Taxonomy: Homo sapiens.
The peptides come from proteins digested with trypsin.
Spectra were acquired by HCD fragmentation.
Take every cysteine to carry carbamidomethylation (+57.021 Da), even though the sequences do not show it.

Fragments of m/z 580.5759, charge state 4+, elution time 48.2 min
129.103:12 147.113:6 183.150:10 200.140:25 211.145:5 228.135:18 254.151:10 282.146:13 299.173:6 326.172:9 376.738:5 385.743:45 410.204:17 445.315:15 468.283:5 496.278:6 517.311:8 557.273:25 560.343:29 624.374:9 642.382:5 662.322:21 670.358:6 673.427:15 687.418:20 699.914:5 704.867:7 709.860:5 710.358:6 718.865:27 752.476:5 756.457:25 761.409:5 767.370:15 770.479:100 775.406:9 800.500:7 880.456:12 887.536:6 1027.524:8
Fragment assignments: 147.113 y1 +K, 445.315 y4 +GLK, 560.343 y5 +D, 673.427 y6 +L, 770.479 y7 +P, 385.743 y7^2+, 282.146 b3 +(pyro)-QAV, 410.204 b4 +Q, 557.273 b5 +F, 670.358 b6 +I, 662.322 b12^2+, 718.865 b13^2+ +L, 775.406 b14^2+ +L, 129.103 y1-18, 376.738 y7-18^2+, 709.860 b13-18^2+, 254.151 a3, 183.150 internal-LP-28, 200.140 internal-VQ-28, 211.145 internal-LP, 228.135 internal-VQ, 299.173 internal-AVQ, 326.172 internal-PLD, 496.278 internal-PLDGL, 624.374 internal-PLDGLK, 710.358 b13-18^2+ M+1
Suggested sequence: (pyro)-QAVQFIHKDSADLLPLDGLKK
Probability: 99%
Next best: none found
Modified residues: cyclisation to pyroglutamate on the N-terminus
Calculated monoisotopic mass: 2318.2634 Da
Mass error: +4.8 ppm
Explained intensity: 77%
Backbone bonds with an ion: 11 of 20
Order taken from the database: Q1-V3, H7-D12, G18-K20